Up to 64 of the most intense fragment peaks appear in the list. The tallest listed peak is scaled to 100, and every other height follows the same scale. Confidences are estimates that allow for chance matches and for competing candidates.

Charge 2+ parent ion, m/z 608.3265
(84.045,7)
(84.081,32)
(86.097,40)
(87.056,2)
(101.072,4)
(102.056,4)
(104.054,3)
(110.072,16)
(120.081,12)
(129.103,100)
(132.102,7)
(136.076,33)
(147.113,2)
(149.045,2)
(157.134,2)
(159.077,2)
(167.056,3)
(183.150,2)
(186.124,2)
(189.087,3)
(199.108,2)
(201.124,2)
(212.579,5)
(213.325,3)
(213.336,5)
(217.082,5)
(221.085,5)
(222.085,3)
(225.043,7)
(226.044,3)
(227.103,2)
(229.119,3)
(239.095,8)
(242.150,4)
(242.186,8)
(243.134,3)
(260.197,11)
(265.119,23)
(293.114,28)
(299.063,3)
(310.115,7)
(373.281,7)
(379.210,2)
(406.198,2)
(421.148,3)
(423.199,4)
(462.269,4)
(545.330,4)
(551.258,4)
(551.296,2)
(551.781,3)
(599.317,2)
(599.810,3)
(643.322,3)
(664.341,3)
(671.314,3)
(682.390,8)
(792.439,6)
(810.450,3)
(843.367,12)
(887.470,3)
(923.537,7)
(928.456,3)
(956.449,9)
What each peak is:
E-H2O immonium 84.045
K-NH3 immonium 84.081
L/I immonium 86.097
Q immonium 101.072
E immonium 102.056
H immonium 110.072
y1 132.102
Y immonium 136.076
internal DL-CO 201.124
internal DL 229.119
internal IQ 242.150
y2-H2O 242.186
internal EI 243.134
y2 260.197
a2 265.119
b2 293.114
internal HGD 310.115
y3 373.281
internal IQH 379.210
b3 406.198
internal HGDL 423.199
y8^2+ 462.269
y5 545.330
p-H2O^2+ 599.317
p-NH3^2+ 599.810
a5 643.322
b5 671.314
y6 682.390
y7-H2O 792.439
y7 810.450
b7 843.367
y8 923.537
a8 928.456
b8 956.449
Best match: YEIQHGDLKL 99%
Mods: none | Explained intensity: 60% | Cleavages seen: 7 of 9 | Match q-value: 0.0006 | Source protein: Dynein axonemal assembly factor 10 (DNAAF10, Q96MX6) | Protein positions: 49-58 | Precursor neutral mass: 1214.638 Da | Order not shown by the fragments: Y1-E2, G6-D7

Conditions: The biological source of the sample is Homo sapiens. Sample details: strain: HAP1; material: cultured cells; extract: HLA class I immunopeptides (W6/32 immunoprecipitation). Protease digestion: not performed. Spectra were recorded on Q Exactive HF using HCD fragmentation.